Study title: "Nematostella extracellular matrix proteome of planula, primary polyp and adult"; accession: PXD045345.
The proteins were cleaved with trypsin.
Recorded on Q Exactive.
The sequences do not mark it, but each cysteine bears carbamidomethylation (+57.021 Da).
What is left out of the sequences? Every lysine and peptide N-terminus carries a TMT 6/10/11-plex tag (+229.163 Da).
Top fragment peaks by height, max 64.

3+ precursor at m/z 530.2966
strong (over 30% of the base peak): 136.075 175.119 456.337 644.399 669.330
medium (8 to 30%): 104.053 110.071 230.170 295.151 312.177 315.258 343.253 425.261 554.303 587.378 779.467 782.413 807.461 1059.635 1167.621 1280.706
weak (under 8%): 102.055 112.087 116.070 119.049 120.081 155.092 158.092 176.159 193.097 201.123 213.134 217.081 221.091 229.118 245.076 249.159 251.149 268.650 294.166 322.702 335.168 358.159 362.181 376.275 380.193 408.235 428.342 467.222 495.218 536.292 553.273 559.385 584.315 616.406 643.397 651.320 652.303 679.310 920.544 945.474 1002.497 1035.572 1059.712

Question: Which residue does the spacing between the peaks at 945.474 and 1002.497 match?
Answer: Taking the difference yields 57.023, in agreement with glycine (G), residue mass 57.021.

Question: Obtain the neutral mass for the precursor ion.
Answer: Computed: 1587.868 Da. Method: (m/z − 1.00728) × 3.

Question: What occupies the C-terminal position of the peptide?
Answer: Residue: arginine (R).

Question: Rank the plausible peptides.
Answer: LLMGYIDELHR
Confidence: 0.99

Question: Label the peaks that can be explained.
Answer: 102.055 E immonium; 104.053 M immonium; 110.071 H immonium; 112.087 R-NH3 immonium; 136.075 Y immonium; 158.092 y1-NH3; 175.119 y1; 193.097 int GY-CO; 201.123 int ID-CO; 213.134 y3(2+); 217.081 int DE-CO; 221.091 int GY; 229.118 int ID; 230.170 tag ion; 245.076 int DE; 251.149 int LH; 268.650 y4-H2O(2+); 294.166 y2-H2O; 295.151 y2-NH3; 312.177 y2; 315.258 a1; 335.168 y5(2+); 343.253 b1; 358.159 int IDE; 362.181 int ELH-H2O; 380.193 int ELH; 408.235 y3-NH3; 425.261 y3; 428.342 a2; 456.337 b2; 495.218 int DELH; 536.292 y4-H2O; 554.303 y4; 559.385 a3; 587.378 b3; 616.406 a4; 644.399 b4; 651.320 y5-H2O; 652.303 y5-NH3; 669.330 y5; 779.467 a5; 782.413 y6; 807.461 b5; 920.544 b6; 945.474 y7; 1002.497 y8; 1035.572 b7